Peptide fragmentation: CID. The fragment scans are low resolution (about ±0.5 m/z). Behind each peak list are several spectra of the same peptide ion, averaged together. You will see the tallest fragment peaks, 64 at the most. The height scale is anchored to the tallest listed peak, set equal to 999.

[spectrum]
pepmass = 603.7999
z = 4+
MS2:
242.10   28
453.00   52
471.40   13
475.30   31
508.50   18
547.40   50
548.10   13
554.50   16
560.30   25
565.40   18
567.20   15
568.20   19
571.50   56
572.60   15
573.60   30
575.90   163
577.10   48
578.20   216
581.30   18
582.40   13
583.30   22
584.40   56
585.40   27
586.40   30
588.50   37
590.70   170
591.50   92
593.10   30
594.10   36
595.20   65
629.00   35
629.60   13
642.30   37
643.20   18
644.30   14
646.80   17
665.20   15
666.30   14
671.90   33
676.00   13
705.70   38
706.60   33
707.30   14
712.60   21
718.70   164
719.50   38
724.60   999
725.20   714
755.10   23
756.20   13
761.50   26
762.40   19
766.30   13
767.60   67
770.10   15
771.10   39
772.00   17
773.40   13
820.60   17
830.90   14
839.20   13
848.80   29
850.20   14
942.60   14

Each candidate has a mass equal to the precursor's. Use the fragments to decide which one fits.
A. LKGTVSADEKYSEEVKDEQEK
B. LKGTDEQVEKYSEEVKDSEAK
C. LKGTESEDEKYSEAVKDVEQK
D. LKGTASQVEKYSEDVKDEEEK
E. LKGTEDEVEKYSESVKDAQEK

Answer: E
b and y ions matched: 12 for A, 16 for B, 10 for C, 11 for D and 24 for E.

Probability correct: 0.99
Identified fragments: 453.00 y8 2+, 590.70 y5 or y15 3+, 718.70 y6, 724.60 y19 3+, 755.10 b13 2+, 771.10 y13 2+